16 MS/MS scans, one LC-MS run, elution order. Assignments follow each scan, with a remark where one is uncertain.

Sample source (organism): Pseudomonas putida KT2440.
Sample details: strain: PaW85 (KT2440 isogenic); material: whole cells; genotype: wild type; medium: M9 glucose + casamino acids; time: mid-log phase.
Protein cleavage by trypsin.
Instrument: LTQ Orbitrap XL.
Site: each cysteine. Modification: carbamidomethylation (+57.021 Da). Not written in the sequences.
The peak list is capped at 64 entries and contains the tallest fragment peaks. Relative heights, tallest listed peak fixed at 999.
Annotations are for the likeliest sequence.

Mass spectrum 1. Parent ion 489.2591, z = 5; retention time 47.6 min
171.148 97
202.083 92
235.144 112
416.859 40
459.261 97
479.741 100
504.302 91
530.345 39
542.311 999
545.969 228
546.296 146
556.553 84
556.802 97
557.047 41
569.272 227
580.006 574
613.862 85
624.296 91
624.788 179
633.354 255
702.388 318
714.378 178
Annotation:
b2: 202.08
y8^2: 459.26
y13^3: 504.30
y4: 530.35
y14^3: 542.31
y15^3: 580.01
y11^2: 613.86
y16^3: 633.35
y6: 702.39
Assignment: SNQNTCINQRPLVSKGDKVQR
P(correct): 90%
Next best: none
Theoretical neutral mass: 2441.2557 Da; Bonds covered: 9 of 20; Order taken from the database: S1-N2, Q3-T5, Q9-R10, P11-V13, S14-K15, G16-D17, K18-R21

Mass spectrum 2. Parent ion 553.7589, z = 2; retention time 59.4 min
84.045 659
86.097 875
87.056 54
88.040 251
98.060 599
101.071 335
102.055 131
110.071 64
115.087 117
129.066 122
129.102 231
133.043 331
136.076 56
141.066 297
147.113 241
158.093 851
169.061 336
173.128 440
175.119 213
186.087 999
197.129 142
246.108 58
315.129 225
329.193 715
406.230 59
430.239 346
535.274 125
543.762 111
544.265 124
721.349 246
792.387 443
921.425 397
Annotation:
Imm-E-18: 84.05
a1: 87.06
Imm-E: 102.06
y1-18: 129.10
y1: 147.11
a2: 158.09
b2-17: 169.06
b2: 186.09
b3: 315.13
y4: 406.23
y5: 535.27
y6: 721.35
y7: 792.39
y8: 921.43
Assignment: NAEAWEATSK
P(correct): 99%
Next best: none
Theoretical neutral mass: 1105.5040 Da; Bonds covered: 6 of 9; Order taken from the database: N1-A2, A7-S9

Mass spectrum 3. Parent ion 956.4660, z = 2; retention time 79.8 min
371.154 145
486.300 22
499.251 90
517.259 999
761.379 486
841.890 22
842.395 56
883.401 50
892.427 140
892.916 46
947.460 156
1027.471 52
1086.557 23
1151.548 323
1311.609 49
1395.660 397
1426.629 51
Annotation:
internal-PGTD: 371.15
b5: 486.30
y5-18: 499.25
y5: 517.26
y7: 761.38
y15^2: 841.89
b16^2: 883.40
y16^2: 892.43
precursor-18^2: 947.46
b10: 1151.55
y11: 1311.61
b12: 1395.66
y12: 1426.63
Assignment: KTAGKDYQCVPFPGTDK
P(correct): 90%
Next best: none
Theoretical neutral mass: 1910.9196 Da; Bonds covered: 7 of 16; Order taken from the database: A3-K5, Y7-V10, P11-F12, P13-D16

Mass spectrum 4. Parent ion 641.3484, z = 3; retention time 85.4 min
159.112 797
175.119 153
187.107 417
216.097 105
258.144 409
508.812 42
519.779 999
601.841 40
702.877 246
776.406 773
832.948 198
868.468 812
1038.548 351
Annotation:
a2: 159.11
y1: 175.12
b2: 187.11
b3: 258.14
y8^2: 508.81
y10^2: 601.84
y12^2: 702.88
y13^2: 776.41
y14^2: 832.95
y15^2: 868.47
Assignment: SVAIFSDADRHALHVKR
P(correct): 90%
Next best: none
Theoretical neutral mass: 1921.0282 Da; Bonds covered: 7 of 16; Order taken from the database: S1-V2, S6-D7, A8-D9, R10-K16

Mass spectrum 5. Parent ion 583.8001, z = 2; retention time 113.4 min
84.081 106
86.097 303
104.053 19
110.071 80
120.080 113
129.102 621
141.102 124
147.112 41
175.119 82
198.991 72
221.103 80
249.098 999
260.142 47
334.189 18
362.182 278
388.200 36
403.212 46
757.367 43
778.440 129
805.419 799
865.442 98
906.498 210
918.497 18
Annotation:
Imm-L/I: 86.10
Imm-H: 110.07
y1: 175.12
a2: 221.10
b2: 249.10
a3: 334.19
b3: 362.18
y7^2: 403.21
y7: 805.42
y8: 918.50
Assignment: [Gln->pyro-Glu]-QHLPAVEAYR
P(correct): 90%
Next best: none
Theoretical neutral mass: 1165.5880 Da; Bonds covered: 3 of 9; Order taken from the database: Q1-H2, P4-Y9

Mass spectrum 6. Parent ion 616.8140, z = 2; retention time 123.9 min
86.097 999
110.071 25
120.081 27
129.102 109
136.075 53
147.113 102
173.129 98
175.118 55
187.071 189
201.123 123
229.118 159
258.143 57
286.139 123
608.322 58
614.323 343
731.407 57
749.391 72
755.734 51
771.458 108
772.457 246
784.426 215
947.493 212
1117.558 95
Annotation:
Imm-L/I: 86.10
Imm-Y: 136.08
y1: 175.12
b2: 187.07
internal-EV-28: 201.12
internal-EV: 229.12
a3: 258.14
b3: 286.14
y5: 614.32
y7: 784.43
y8: 947.49
Assignment: DAVYGLPEVNR
P(correct): 99%
Next best: none
Theoretical neutral mass: 1231.6197 Da; Bonds covered: 5 of 10; Order taken from the database: D1-A2, G5-L6, P7-N10

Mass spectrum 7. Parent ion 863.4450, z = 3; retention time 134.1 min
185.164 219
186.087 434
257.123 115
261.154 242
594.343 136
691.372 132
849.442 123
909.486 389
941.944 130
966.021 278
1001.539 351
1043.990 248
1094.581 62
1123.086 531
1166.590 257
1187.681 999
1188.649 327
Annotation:
b3: 186.09
b4: 257.12
y2: 261.15
y11^2: 594.34
y6: 691.37
y8: 849.44
y18^2: 909.49
y19^2: 966.02
y20^2: 1001.54
y22^2: 1094.58
y23^2: 1123.09
y24^2: 1166.59
y11: 1187.68
Assignment: GGAASGGEALNTGMGAVPLKGTPYAVNK
P(correct): 90%
Next best: none
Theoretical neutral mass: 2587.3064 Da; Bonds covered: 11 of 27; Order taken from the database: G1-A3, G7-E8, N11-V17, P18-K20, G21-T22, P23-V26, N27-K28

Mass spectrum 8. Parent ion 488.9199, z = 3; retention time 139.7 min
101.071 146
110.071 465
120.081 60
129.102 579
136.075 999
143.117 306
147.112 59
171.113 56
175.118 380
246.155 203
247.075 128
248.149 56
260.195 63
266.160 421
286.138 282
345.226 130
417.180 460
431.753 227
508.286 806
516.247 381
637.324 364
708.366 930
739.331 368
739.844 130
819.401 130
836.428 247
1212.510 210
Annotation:
Imm-Q: 101.07
Imm-Y: 136.08
a2: 143.12
b2: 171.11
y1: 175.12
y2: 246.16
internal-DM: 247.08
b3: 286.14
y3: 345.23
b4: 417.18
y4: 508.29
b5: 516.25
y5: 637.32
y6: 708.37
y7-17: 819.40
y7: 836.43
Assignment: VADMVIQAEYVAR
P(correct): 99%
Next best: none
Theoretical neutral mass: 1463.7442 Da; Bonds covered: 11 of 12; Order taken from the database: V1-A2

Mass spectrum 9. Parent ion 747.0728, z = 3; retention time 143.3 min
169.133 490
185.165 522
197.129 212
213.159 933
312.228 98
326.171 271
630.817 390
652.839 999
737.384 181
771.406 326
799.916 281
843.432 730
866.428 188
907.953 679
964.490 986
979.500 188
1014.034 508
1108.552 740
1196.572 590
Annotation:
a2: 185.17
b2: 213.16
b3: 312.23
y10^2: 630.82
y13^2: 771.41
y14^2: 799.92
y15^2: 843.43
y16^2: 907.95
y17^2: 964.49
y18^2: 1014.03
Assignment: VLVLESGPAIPPNRSEYLER
P(correct): 90%
Next best: none
Theoretical neutral mass: 2238.2008 Da; Bonds covered: 7 of 19; Order taken from the database: V1-L2, P8-I10, P11-R20

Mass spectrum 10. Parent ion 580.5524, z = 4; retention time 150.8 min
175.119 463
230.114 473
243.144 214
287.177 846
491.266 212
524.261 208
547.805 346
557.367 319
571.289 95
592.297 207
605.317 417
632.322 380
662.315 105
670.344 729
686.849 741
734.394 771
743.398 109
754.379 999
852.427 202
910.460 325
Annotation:
y1: 175.12
y4^2: 287.18
y8^2: 491.27
y9^2: 547.81
y10^2: 605.32
y11^2: 686.85
y12-18^2: 734.39
y12^2: 743.40
y14^2: 852.43
Assignment: GVAKPYSMLYDLHGVDERLR
P(correct): 90%
Next best: none
Theoretical neutral mass: 2318.1841 Da; Bonds covered: 8 of 19; Order taken from the database: G1-Y6, S7-M8, H13-D16, E17-L19

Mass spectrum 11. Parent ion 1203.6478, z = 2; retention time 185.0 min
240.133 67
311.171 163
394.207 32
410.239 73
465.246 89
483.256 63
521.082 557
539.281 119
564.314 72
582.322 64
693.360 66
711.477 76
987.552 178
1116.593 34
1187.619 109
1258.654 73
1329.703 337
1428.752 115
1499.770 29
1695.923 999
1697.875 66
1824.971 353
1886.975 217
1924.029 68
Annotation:
internal-APA: 240.13
internal-APAA: 311.17
b5-18: 394.21
internal-PAAAV: 410.24
b6-18: 465.25
b6: 483.26
internal-PAAAVE: 539.28
b7-18: 564.31
b7: 582.32
b8-18: 693.36
y9: 987.55
y10: 1116.59
y11: 1187.62
y12: 1258.65
y13: 1329.70
y14: 1428.75
y17: 1695.92
y18: 1824.97
y19: 1924.03
Assignment: TAPAAAVEPVAVAAAEPVLVETSSR
P(correct): 90%
Next best: none
Theoretical neutral mass: 2405.2802 Da; Bonds covered: 9 of 24; Order taken from the database: T1-A6, P9-A11, P17-R25

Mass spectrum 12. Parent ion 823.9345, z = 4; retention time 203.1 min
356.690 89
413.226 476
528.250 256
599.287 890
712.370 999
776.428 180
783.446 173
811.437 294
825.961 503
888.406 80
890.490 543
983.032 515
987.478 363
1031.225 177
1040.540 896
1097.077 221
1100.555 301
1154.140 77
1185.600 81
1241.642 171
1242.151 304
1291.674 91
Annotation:
y6^2: 356.69
y3: 413.23
y4: 528.25
y5: 599.29
y6: 712.37
y14^2: 776.43
y7: 811.44
y15^2: 825.96
b8: 888.41
y16^2: 890.49
y18^2: 983.03
b9: 987.48
y19^2: 1040.54
y20^2: 1097.08
b10: 1100.56
b23^2: 1241.64
b23^2 isotope: 1242.15
Assignment: MAEEGEKLVLLDGQEVALRADTLVIADHTR
P(correct): 90%
Next best: none
Theoretical neutral mass: 3291.7133 Da; Bonds covered: 13 of 29; Order taken from the database: M1-L8, G13-Q14, A17-L23, H28-R30

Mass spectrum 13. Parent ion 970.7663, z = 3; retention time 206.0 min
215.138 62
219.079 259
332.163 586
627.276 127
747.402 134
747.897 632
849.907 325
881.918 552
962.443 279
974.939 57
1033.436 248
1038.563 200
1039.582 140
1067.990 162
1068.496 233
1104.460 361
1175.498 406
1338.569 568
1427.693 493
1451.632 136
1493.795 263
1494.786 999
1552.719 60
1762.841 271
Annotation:
a2: 215.14
y5: 627.28
y15^2: 881.92
y17^2: 974.94
y8: 1033.44
y19^2: 1067.99
y19^2 isotope: 1068.50
y9: 1104.46
y10: 1175.50
y11: 1338.57
y12: 1451.63
y13: 1552.72
y15: 1762.84
Assignment: ELWTDMGEGEPLTLYAAYNEHDEAR
P(correct): 90%
Next best: none
Theoretical neutral mass: 2909.2814 Da; Bonds covered: 10 of 24; Order taken from the database: E1-M6, G7-E8, G9-E10, P11-L12, Y18-E20, H21-R25

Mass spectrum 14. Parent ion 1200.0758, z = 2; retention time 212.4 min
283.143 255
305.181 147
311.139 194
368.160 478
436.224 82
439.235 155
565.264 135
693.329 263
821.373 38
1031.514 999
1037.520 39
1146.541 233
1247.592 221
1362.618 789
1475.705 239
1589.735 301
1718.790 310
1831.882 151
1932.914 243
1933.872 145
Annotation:
a2: 283.14
y3: 305.18
b2: 311.14
b3: 368.16
y4: 436.22
y5: 565.26
y6: 693.33
y7: 821.37
y9: 1031.51
b9: 1037.52
y10: 1146.54
y11: 1247.59
y12: 1362.62
y13: 1475.71
y14: 1589.74
y15: 1718.79
y16: 1831.88
y17: 1932.91
Assignment: YFGVTLENIDTDPLQQEMTGK
P(correct): 99%
Next best: none
Theoretical neutral mass: 2398.1362 Da; Bonds covered: 16 of 20; Order taken from the database: Y1-F2, P13-L14, T19-K21

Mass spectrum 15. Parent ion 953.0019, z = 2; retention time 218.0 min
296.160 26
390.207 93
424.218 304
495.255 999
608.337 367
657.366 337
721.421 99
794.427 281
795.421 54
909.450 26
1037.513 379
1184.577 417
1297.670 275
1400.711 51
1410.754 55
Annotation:
b3: 296.16
y4: 390.21
b4: 424.22
b5: 495.26
b6: 608.34
y7: 657.37
b7: 721.42
y8: 794.43
y9: 909.45
y11: 1037.51
y12: 1184.58
y13: 1297.67
y14: 1410.75
Assignment: [Gln->pyro-Glu]-QAIQALLFGADHPAVTGGR
P(correct): 99%
Next best: none
Theoretical neutral mass: 1903.9904 Da; Bonds covered: 10 of 18; Order taken from the database: Q1-I3, G9-A10, P13-V15, T16-R19

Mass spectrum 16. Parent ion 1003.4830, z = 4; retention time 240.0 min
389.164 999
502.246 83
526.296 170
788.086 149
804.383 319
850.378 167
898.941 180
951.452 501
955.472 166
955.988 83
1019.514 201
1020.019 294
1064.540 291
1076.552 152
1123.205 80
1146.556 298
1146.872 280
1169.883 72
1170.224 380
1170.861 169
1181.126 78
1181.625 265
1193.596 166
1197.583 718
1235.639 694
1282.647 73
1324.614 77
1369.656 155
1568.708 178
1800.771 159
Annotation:
b3: 389.16
b4: 502.25
y4: 526.30
y6: 804.38
y7: 951.45
y8: 1064.54
y30^3: 1123.21
y31^3: 1146.87
y9: 1193.60
b13-17: 1235.64
y10: 1324.61
y12: 1568.71
Assignment: MAWLAAGAVPGKVEKVDASELATM[Oxidation]DEMELFYDHLEK
P(correct): 70%
Next best: MAWLAAGAVP[Oxidation]GKVEKVDASELATMDEMELFYDHLEK (10%)
Too few site-determining ions to place the modification firmly.